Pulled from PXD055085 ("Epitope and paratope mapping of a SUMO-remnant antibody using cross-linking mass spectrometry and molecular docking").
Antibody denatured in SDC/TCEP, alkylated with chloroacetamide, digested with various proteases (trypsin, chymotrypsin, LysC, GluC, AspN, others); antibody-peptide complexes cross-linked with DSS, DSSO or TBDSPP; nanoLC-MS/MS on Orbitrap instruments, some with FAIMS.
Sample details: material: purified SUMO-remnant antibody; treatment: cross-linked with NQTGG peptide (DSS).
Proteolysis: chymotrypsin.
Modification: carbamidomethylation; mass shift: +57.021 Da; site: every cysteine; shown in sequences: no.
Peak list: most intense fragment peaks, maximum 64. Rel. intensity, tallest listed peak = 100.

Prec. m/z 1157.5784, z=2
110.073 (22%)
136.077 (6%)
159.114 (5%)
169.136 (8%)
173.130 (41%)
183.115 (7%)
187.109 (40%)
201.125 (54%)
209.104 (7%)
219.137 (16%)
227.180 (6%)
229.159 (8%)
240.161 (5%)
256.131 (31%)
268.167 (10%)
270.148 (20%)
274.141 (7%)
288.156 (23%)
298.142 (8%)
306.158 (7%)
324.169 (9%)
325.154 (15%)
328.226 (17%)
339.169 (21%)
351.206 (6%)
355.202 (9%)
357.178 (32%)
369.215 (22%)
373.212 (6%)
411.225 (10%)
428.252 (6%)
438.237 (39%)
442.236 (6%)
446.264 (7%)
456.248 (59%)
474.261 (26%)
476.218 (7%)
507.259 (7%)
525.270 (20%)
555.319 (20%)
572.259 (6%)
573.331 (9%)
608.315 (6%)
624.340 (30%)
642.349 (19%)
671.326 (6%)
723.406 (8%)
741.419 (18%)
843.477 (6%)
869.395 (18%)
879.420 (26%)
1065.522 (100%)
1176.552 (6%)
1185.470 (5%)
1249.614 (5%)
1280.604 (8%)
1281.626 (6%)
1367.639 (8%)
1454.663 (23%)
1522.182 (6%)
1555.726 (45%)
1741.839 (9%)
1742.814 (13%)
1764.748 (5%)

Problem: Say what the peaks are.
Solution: y10 (1065.522), b5-18 (456.248), b2 (201.125), y15 (1555.726), a2 (173.130), y2 (187.109), b4-18 (357.178), internal SSV-18 (256.131), b5 (474.261), y14 (1454.663), b3 (288.156), immonium H (110.073), b3-18 (270.148), b6-18 (555.319), b7-18 (642.349), y8 (869.395), b8-18 (741.419), y3 (324.169), b6 (573.331), y17 (1741.839), y12 (1280.604), y13 (1367.639), internal AH (209.104), b2-18 (183.115), a5 (446.264), y3-18 (306.158), internal SSV (274.141), internal SSVV (373.212), y11-17 (1176.552), internal PVTCNV (671.326), y6 (608.315), b13 (1249.614)

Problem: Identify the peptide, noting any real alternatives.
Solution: SLSSVVSVTSSSQPVTCNVAHPA
Confidence in the match: 0.99

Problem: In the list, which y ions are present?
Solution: y2, y3, y6, y8, y10, y12, y13, y14, y15 and y17.

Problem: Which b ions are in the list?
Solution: b2, b3, b5, b6 and b13.

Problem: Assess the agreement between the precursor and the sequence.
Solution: +6.6 ppm, based on a calculated m/z of 1157.5708.

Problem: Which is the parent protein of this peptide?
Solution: Ig gamma chain C region (P01870, Oryctolagus cuniculus), residues 64 to 86 (shared; other genes: 14).